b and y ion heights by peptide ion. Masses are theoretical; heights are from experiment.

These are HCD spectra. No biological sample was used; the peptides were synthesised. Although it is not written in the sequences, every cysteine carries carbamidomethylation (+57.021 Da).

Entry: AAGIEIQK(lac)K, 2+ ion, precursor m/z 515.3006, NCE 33
143.081 35 b2
147.113 22 y1
200.103 38 b3
313.187 6 b4
347.229 49 y2
415.753 2 y6^2+
442.230 5 b5
475.287 23 y3
555.314 8 b6
588.372 47 y4
683.372 4 b7
717.414 100 y5
887.520 62 y7
958.557 6 y8

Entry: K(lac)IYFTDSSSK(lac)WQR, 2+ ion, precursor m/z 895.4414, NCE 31
175.119 23 y1
303.178 8 y2
314.207 100 b2
477.271 47 b3
489.257 14 y3
583.775 1 y9^2+
624.339 3 b4
689.373 4 y4
738.841 1 y11^2+
776.405 18 y5
808.386 1 b12^2+
840.414 4 b6
863.437 18 y6
927.446 1 b7
950.469 39 y7
1065.496 40 y8
1166.544 66 y9
1301.626 1 b10
1313.612 68 y10
1476.675 85 y11
1589.759 2 y12

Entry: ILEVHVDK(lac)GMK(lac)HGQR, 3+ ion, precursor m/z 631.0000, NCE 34
175.119 36 y1
227.175 47 b2
249.133 16 y4^2+
303.178 5 y2
349.191 7 y5^2+
356.218 26 b3
360.199 42 y3
414.711 3 y6^2+
443.222 4 y7^2+
455.286 2 b4
497.258 56 y4
532.293 2 b9^2+
543.280 24 y8^2+
592.345 8 b5
600.793 23 y9^2+
650.327 32 y10^2+
691.414 3 b6
697.374 30 y5
718.857 100 y11^2+
768.391 38 y12^2+
806.441 5 b7
828.414 13 y6
832.912 54 y13^2+
885.436 48 y7
889.454 36 y14^2+
1006.557 3 b8
1063.578 8 b9
1085.552 31 y8
1194.619 5 b10
1200.579 76 y9
1299.647 38 y10
1394.735 4 b11
1436.706 6 y11

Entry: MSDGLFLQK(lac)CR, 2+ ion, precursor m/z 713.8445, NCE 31
175.119 100 y1
219.080 88 b2
334.107 47 b3
391.128 94 b4
504.212 36 b5
518.784 3 y7^2+
547.295 1 y8^2+
604.808 2 y9^2+
651.281 15 b6
764.365 5 b7
892.423 2 b8
923.477 1 y6
1093.582 49 y8
1208.609 2 y9

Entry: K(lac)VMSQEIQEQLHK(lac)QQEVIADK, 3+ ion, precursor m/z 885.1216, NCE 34
147.113 46 y1
262.140 44 y2
300.192 100 b2
333.177 77 y3
431.232 41 b3
446.261 58 y4
545.329 24 y5
634.336 9 y10^2+
674.372 11 y6
762.380 6 b12^2+
775.365 8 b6
819.428 7 y13^2+
862.438 6 b13^2+
930.489 14 y8
1112.066 14 y18^2+
1130.605 31 y9
1145.551 33 b9
1177.586 20 y19^2+
1196.612 9 b19^2+
1227.121 7 y20^2+
1267.664 34 y10
1380.748 8 y11
1637.849 11 y13
1765.908 7 y14